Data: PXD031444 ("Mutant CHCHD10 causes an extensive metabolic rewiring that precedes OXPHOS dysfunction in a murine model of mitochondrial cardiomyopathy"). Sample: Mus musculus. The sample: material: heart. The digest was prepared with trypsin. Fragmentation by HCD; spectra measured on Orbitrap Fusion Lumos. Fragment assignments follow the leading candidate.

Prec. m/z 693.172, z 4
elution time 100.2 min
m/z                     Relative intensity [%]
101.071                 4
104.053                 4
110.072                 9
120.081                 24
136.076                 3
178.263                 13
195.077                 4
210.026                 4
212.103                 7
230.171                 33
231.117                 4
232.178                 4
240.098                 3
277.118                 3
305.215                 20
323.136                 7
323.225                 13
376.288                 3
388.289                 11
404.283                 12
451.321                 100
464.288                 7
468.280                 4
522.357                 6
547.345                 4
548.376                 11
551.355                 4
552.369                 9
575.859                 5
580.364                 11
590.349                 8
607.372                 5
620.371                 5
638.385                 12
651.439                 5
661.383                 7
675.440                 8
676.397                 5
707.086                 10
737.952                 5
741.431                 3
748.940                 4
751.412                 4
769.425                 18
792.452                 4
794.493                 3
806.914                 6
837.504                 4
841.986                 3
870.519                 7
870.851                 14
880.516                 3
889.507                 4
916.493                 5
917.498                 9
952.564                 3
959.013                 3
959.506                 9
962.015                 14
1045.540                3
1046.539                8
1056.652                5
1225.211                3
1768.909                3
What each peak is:
305.215 → tag ion
451.321 → y1
547.345 → b5²⁺
552.369 → y2
575.859 → b6²⁺
651.439 → y3
737.952 → b9²⁺
794.493 → b10²⁺
952.564 → y16²⁺
Candidates, best first: {"(+304.21)-K(+304.21)EGGLGPLNIPLLADVTK(+304.21) with a sodium ion in place of a proton (+21.982 Da); the site is not settled": "tentative"}
Measured neutral mass: 2768.659 Da